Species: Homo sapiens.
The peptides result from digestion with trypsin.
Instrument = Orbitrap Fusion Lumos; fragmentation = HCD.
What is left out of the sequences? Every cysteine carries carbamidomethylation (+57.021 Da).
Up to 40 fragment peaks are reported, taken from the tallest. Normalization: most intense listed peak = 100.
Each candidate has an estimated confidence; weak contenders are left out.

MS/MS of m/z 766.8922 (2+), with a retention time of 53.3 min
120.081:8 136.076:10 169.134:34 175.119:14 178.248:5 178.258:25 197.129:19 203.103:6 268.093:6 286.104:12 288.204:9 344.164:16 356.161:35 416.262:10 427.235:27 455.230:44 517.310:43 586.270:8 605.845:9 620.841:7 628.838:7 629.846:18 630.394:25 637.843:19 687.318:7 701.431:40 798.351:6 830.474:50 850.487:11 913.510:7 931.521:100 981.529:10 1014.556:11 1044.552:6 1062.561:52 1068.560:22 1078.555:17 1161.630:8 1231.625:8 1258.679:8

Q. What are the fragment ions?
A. y8 931.521; y7 830.474; b4 455.230; y4 517.310; y6 701.431; b3 356.161; internal-PV-28 169.134; a4 427.235; y5 630.394; y11^2 637.843; internal-PV 197.129; y9 1078.555; internal-PVM(+15.99) 344.164; y1 175.119; y9-64 1014.556; y3 416.262; y2 288.204; y11-64^2 605.845; imm F 120.081; y8-18 913.510; y11-18^2 628.838

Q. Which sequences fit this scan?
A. (-17.03)-QFPVM(+15.99)TEAITQIR (prob. 99%)

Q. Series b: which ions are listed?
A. b3 and b4.

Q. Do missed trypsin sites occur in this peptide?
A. There are none.